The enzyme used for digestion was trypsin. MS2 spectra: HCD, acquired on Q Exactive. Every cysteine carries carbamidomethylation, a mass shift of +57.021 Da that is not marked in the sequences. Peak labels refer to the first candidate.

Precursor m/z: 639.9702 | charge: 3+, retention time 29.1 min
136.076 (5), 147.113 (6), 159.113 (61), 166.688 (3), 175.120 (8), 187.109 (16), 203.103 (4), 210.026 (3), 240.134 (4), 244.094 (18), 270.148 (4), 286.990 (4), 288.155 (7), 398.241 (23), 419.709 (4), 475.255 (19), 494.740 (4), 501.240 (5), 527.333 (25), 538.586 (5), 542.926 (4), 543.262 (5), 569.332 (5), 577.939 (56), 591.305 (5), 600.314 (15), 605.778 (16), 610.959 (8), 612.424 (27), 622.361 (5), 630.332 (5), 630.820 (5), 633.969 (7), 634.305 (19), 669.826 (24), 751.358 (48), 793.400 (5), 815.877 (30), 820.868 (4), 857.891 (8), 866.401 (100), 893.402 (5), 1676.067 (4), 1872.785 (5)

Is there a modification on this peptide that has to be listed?
Negative.

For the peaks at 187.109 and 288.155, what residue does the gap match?
Observed 101.046, residue mass 101.048, matched to threonine (T).

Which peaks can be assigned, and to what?
175.120 [y1 +R] | 419.709 [y6^2+] | 605.778 [y9^2+ +NEE] | 669.826 [y10^2+ +K] | 751.358 [y11^2+ +Y] | 815.877 [y12^2+ +E] | 866.401 [y13^2+ +T] | 577.939 [y13^3+] | 610.959 [y14^3+ +V] | 187.109 [b2 +SV] | 288.155 [b3 +T] | 857.891 [y13-NH3^2+] | 270.148 [b3-H2O] | 159.113 [a2] | 633.969 [precursor-H2O^3+] | 244.094 [internal NE] | 501.240 [internal QRSE] | 136.076 [imm(Y)]

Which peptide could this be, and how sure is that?
1. SVTEYKNEEYQRSER	99%